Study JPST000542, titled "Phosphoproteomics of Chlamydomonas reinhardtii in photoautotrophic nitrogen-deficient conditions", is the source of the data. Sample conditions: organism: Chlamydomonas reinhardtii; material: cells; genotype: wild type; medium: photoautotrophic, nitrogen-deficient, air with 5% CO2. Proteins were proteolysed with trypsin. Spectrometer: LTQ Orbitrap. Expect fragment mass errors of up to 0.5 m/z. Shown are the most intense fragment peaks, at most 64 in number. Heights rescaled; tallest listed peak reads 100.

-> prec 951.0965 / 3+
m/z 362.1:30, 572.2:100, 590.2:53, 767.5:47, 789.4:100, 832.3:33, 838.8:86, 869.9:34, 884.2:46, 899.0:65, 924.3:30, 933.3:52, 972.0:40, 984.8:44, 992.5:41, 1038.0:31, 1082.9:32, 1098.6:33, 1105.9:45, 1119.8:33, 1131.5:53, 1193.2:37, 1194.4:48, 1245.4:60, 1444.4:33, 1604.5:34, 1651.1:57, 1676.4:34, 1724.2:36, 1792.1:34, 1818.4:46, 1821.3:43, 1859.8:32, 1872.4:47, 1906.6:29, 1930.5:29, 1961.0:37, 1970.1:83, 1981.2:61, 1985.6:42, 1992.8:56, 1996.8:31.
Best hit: LLSVDQEGGGPS(ph)AAELAAADSELLDDDL 65%; LLS(ph)VDQEGGGPSAAELAAADSELLDDDL 20%
Same sequence; the site is what is uncertain.
Labelled peaks for the leading candidate: b17-H3PO4++ = 789.4 | b17++ = 838.8 | b25++ = 1245.4 | y5+ = 590.2 | b23++ = 1131.5 | b16+ = 1604.5 | y7+ = 832.3 | y3+ = 362.1